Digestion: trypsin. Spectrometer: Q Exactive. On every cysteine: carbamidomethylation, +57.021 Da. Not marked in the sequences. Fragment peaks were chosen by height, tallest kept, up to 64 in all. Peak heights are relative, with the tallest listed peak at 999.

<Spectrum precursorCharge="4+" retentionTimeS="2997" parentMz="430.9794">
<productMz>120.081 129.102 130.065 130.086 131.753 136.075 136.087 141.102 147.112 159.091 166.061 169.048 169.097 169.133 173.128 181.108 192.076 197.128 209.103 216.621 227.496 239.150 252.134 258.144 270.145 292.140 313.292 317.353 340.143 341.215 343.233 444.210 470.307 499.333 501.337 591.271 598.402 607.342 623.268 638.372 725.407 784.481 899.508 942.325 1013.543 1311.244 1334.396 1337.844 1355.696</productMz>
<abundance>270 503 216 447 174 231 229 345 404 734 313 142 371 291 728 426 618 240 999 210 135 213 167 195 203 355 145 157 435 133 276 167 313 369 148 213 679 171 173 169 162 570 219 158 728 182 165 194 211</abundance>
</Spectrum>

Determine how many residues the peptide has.
15 residues in total.

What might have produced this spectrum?
MAHPATVNDWVRPVK
Confidence: 99%
Alternatives: -

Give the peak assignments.
imm W	159.091
y8	1013.543
y5	598.402
y6	784.481
y1-H2O	129.102
y1-NH3	130.086
b3	340.143
y1	147.112
y4	499.333
y3	343.233
y7	899.508
b6-H2O	591.271
int. PAT	270.145
y10^2	607.342
int. PAT-H2O	252.134